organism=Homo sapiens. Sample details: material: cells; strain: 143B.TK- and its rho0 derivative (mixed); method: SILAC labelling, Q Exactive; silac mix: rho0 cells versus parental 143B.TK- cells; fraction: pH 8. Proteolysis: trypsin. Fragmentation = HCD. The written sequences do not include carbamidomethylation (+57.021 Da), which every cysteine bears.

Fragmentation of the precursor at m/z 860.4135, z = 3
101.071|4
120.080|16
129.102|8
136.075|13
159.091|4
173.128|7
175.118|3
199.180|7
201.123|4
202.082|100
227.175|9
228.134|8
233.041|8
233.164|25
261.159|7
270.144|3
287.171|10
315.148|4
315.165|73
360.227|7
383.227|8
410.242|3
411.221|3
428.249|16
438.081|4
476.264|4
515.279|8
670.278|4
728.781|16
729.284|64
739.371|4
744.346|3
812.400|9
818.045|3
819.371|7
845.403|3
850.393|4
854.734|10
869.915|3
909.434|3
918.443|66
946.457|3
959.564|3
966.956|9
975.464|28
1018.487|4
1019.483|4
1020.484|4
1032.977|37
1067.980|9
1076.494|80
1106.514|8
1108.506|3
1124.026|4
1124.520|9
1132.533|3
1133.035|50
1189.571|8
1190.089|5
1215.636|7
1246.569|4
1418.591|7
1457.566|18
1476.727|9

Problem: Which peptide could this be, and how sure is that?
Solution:
1) SNILSDNPDFSDEADIIKEGMIR: 0.99

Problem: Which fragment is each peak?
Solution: {"b(2)": 202.08, "y(19)++": 1076.49, "b(3)": 315.17, "y(16)++": 918.44, "y(20)++": 1133.04, "y(18)++": 1032.98, "y(17)++": 975.46, "F immonium": 120.08, "b(4)": 428.25, "a(3)": 287.17, "prec-NH3+++": 854.73, "y(20)-NH3++": 1124.52, "y(13)": 1476.73, "y(19)-NH3++": 1067.98, "y(17)-NH3++": 966.96, "y(14)++": 812.40, "internal IL": 227.18, "y(21)++": 1189.57, "b(5)": 515.28, "internal NI": 228.13, "internal LS-CO": 173.13, "internal IL-CO": 199.18, "internal LS": 201.12, "y(20)-H2O++": 1124.03, "y(4)": 476.26, "b(7)": 744.35, "y(1)": 175.12, "y(16)-H2O++": 909.43, "y(8)": 959.56, "y(15)++": 869.92, "b(4)-NH3": 411.22, "b(4)-H2O": 410.24}

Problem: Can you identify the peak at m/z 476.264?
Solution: For m/z 476.264, the assignment is y(4): the last 4 residues (GMIR), charge 1+.

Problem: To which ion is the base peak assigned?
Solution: m/z 202.082 is due to b(2), that is, the first 2 residues (SN), charge 1+.